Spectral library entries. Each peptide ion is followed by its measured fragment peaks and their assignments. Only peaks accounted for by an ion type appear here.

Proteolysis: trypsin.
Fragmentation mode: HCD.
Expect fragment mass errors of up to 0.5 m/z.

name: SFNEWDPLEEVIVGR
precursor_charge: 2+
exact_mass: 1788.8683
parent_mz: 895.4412
moz: [175.09,207.15,232.06,235.12,331.30,461.17,543.34,654.36,655.33,672.41,993.61,994.59,1011.67,1012.68,1126.72,1312.63]
ab: [15.8,25.2,12.9,15.3,13.6,7.9,18.8,8.3,10.1,12.1,33.3,10.9,100.0,42.5,15.8,10.3]
label: ["y1","a2","y2","b2","y3","b4-NH3","y5","y6-H2O","y6-NH3","y6","y9-H2O","y9-H2O isotope","y9","y9 isotope","y10","y11"]
Estimated probability: 99%

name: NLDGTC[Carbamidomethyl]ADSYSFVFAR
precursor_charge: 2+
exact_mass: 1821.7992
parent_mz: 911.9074
moz: [175.08,200.16,228.19,246.09,315.28,325.19,343.13,376.22,393.23,400.14,492.36,639.30,726.45,727.53,889.44,959.65,976.60,977.53,1091.61,1162.67,1163.73,1322.65,1323.70,1423.75,1480.85,1481.77]
ab: [40.0,65.5,53.1,16.8,24.2,14.7,23.2,14.1,34.8,11.5,12.6,13.1,69.2,22.6,21.3,12.6,100.0,38.1,65.0,53.5,24.6,38.1,27.1,21.8,44.5,35.4]
label: ["y1","a2","b2","y2","a3","b3-H2O","b3","y3-NH3","y3","b4","y4","y5","y6","y6 isotope","y7","y8-NH3","y8","y8 isotope","y9","y10","y10 isotope","y11","y11 isotope","y12","y13","y13 isotope"]
Estimated probability: 99%

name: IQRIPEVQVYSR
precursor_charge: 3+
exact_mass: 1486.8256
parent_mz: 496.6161
moz: [136.14,157.09,175.12,242.17,245.17,262.15,369.34,398.28,408.21,425.29,426.24,511.37,524.30,525.35,635.32,652.37,653.49,688.37,737.54,738.56,751.52]
ab: [32.3,12.5,39.5,23.5,21.3,27.9,11.3,28.9,13.6,67.0,22.3,20.8,50.6,20.8,16.0,37.9,12.4,18.3,100.0,33.3,23.8]
label: ["immonium Y","y1-H2O","y1","b2","y2-NH3","y2","b6 2+","b3","y3-NH3","y3","y3 isotope","b4","y4","y4 isotope","y5-NH3","y5","y5 isotope","y11 2+","b6","b6 isotope","y6"]
Estimated probability: 99%

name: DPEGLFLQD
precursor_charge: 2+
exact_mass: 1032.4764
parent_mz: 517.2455
moz: [116.01,120.10,134.03,185.04,213.09,244.10,245.12,262.10,324.14,342.13,381.15,399.16,400.09,494.21,512.27,513.27,641.35,659.40,660.40,772.48,773.41]
ab: [14.1,63.0,72.1,18.8,22.4,59.5,60.3,21.3,9.4,17.1,17.8,57.0,10.2,8.5,100.0,28.0,8.5,76.1,25.5,16.8,9.1]
label: ["y1-H2O","immonium F","y1","a2","b2","y2-H2O","y2-NH3","y2","b3-H2O","b3","b4-H2O","b4","b4 isotope","b5-H2O","b5","b5 isotope","b6-H2O","b6","b6 isotope","b7","b7 isotope"]
Estimated probability: 99%